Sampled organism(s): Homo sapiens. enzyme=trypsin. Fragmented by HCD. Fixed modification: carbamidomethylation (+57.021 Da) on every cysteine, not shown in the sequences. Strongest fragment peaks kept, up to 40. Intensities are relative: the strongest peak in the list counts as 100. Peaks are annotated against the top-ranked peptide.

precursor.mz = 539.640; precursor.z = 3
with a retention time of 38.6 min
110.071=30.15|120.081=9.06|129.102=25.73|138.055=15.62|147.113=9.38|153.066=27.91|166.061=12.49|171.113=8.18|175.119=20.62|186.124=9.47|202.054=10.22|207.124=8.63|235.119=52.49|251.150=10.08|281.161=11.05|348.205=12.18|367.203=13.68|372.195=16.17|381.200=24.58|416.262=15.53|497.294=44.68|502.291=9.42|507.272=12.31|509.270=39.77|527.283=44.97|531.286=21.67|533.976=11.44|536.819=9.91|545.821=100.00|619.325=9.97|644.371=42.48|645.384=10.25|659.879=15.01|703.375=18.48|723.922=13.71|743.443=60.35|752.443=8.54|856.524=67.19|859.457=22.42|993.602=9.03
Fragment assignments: 175.119 (y1) | 416.262 (y3) | 531.286 (y4) | 644.371 (y5) | 743.443 (y6) | 856.524 (y7) | 497.294 (y8++) | 545.821 (y9++) | 659.879 (y11++) | 723.922 (y12++) | 752.443 (y13++) | 527.283 (b5) | 381.200 (b7++) | 536.819 (y9-H2O++) | 153.066 (b2-H2O) | 281.161 (b3-H2O) | 509.270 (b5-H2O) | 372.195 (b7-H2O++) | 533.976 (parent-NH3+++) | 186.124 (internal GK) | 207.124 (internal PH-CO) | 235.119 (internal PH) | 251.150 (internal HL) | 348.205 (internal PHL) | 110.071 (imm H)
Interpretation: (ac)-AGKLDPHLVLDQLR
Probability correct: 99%
Mods: acetylation on the N-terminus
Explained intensity: 79%
Stretches of unproven order: L4-D5, Q12-L13